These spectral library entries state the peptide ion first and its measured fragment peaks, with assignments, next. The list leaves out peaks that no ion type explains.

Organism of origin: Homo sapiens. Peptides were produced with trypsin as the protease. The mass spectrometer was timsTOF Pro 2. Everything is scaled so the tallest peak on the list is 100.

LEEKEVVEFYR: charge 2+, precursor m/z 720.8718
243.135 1 b(2)
485.255 5 y(3)
500.270 3 b(4)
614.289 15 y(4)
629.310 8 b(5)
655.334 9 y(10)-H2O++
664.328 7 y(10)++
712.364 2 precursor-NH3++
713.363 19 y(5)
728.383 8 b(6)
812.428 25 y(6)
827.441 2 b(7)
941.470 36 y(7)
1069.564 19 y(8)
1180.581 2 y(9)-H2O
1198.606 22 y(9)
1440.731 100 precursor
Conf.: confident

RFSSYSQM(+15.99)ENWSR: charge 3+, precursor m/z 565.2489
420.185 21 b(7)-NH3++
431.204 18 y(3)-NH3
448.228 11 y(3)
478.239 24 b(4)
562.276 41 y(4)
613.308 35 a(5)
641.303 69 b(5)
674.295 13 y(5)-NH3
691.315 100 y(5)
728.344 82 b(6)
838.361 16 y(6)
856.381 30 b(7)
949.381 12 y(7)-NH3
966.408 25 y(7)
1502.586 22 b(12)-NH3
Conf.: confident